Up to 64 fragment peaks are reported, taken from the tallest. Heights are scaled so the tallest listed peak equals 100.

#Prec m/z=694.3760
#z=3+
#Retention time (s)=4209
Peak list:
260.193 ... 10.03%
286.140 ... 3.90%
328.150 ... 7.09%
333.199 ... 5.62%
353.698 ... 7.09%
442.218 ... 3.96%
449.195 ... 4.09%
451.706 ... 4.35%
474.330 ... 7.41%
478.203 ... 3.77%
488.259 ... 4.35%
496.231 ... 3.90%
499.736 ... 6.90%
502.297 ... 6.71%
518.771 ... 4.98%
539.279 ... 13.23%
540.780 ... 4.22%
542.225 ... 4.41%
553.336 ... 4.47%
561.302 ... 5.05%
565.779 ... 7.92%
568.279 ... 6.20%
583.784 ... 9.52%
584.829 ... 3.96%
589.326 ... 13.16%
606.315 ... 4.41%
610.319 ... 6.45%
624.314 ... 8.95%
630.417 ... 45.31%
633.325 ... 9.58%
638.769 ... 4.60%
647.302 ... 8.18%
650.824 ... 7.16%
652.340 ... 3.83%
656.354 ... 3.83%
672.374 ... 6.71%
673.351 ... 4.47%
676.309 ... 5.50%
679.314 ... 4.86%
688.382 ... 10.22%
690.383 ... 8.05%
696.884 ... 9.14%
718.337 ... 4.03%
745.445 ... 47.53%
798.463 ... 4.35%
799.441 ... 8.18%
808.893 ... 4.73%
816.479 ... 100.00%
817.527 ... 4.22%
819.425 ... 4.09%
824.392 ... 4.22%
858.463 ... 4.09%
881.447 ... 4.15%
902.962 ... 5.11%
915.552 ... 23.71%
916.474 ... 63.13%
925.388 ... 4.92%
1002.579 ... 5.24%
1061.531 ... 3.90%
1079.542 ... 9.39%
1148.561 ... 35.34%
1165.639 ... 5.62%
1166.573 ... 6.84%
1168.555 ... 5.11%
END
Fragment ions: y2 (260.193) | internal-STP (286.140) | internal-TPE (328.150) | y4 (474.330) | b4 (502.297) | b10(2+) (583.784) | b5 (589.326) | b11-18(2+) (624.314) | y6 (630.417) | b11(2+) (633.325) | internal-PEYSVA (647.302) | b6-18 (672.374) | b6-17 (673.351) | p-18(3+) (688.382) | b6 (690.383) | y7 (745.445) | y8-18 (798.463) | y8-17 (799.441) | y8 (816.479) | b17-17(2+) (902.962) | y9 (915.552) | b8 (916.474) | y10 (1002.579) | b9-18 (1061.531) | b9 (1079.542) | b10-18 (1148.561) | y11 (1165.639) | b10 (1166.573)
Match: KLPYSTPEYSVADGVTLLK
Estimated confidence: 0.99
Modifications: none
Molecular formula: C96H153N21O30
Monoisotopic mass: 2080.1092 Da
Mass error: -1.5 ppm
Intensity explained: 72%
Bond coverage: 11 of 18
Observed mass: 2080.106 Da

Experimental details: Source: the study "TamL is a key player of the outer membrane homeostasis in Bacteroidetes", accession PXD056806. Source organism: Flavobacterium johnsoniae. Proteins were subjected to digestion with trypsin. What were the spectra measured on? timsTOF Pro.